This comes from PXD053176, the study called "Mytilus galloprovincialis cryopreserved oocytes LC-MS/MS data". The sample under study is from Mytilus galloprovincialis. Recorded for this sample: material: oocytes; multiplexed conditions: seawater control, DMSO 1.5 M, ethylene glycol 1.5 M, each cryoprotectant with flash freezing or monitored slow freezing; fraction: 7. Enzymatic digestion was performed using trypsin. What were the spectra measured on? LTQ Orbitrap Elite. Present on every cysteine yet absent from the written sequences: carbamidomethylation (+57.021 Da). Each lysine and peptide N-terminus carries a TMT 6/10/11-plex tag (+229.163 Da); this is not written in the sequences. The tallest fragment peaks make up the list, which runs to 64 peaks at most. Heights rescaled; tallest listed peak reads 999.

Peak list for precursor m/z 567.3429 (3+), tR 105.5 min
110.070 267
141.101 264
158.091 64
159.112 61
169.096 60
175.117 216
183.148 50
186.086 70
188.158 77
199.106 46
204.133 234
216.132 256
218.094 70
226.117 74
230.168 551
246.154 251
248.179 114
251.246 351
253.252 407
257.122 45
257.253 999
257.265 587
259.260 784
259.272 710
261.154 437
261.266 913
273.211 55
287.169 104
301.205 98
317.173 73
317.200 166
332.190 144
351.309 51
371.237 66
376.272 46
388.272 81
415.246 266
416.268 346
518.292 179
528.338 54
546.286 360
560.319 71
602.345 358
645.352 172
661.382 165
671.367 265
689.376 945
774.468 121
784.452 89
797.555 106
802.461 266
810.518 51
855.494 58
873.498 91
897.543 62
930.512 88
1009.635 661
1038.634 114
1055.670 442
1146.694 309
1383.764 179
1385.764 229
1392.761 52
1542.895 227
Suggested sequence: ANMVPIKLEAR, 99%
Elemental formula: C70[13C]8H136N18[15N]2O19S
Precursor error: -8.9 ppm
Explained intensity: 19%
Backbone bonds with an ion: 7 of 10
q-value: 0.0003
Source protein: Uncharacterized protein (MGAL_10B007857, A0A8B6DKJ4)
Protein's organism: Mytilus galloprovincialis
Observed mass: 1699.007 Da
Residues the ladder does not order: P5-I6, K7-E9
Peak annotations: 175.117 = y(1)+ | 246.154 = y(2)+ | 1055.670 = y(7)+ | 528.338 = y(7)++ | 301.205 = b(1)+ | 415.246 = b(2)+ | 546.286 = b(3)+ | 645.352 = b(4)+ | 855.494 = b(6)+ | 158.091 = y(1)-NH3+ | 1038.634 = y(7)-NH3+ | 273.211 = a(1)+ | 518.292 = a(3)+ | 230.168 = tag ion